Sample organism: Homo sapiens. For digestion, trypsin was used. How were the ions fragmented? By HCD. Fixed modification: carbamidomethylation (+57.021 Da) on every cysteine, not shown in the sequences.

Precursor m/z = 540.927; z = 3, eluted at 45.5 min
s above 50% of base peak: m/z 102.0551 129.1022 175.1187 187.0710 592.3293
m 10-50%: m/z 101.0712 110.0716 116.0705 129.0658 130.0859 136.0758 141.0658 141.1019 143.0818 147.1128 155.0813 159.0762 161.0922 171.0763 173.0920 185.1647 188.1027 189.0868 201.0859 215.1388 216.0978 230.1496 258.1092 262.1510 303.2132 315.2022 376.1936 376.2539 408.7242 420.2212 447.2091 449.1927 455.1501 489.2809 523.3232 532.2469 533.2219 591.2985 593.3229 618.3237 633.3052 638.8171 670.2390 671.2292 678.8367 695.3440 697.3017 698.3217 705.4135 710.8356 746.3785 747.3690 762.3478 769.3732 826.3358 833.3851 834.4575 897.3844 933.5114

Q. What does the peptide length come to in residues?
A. It has 14 residues.

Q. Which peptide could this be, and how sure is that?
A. NTENNDVEISETKK
Reliability: very strong, 99%

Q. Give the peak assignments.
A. 129.1022 is y1-H2O, 592.3293 is y5, 102.0551 is immonium E, 147.1128 is y1, 705.4135 is y6, 834.4575 is y7, 188.1027 is a2, 130.0859 is y1-NH3, 216.0978 is b2, 670.2390 is b6-H2O, 376.2539 is y3, 671.2292 is b6-NH3, 408.7242 is y7-H2O 2+, 638.8171 is y11 2+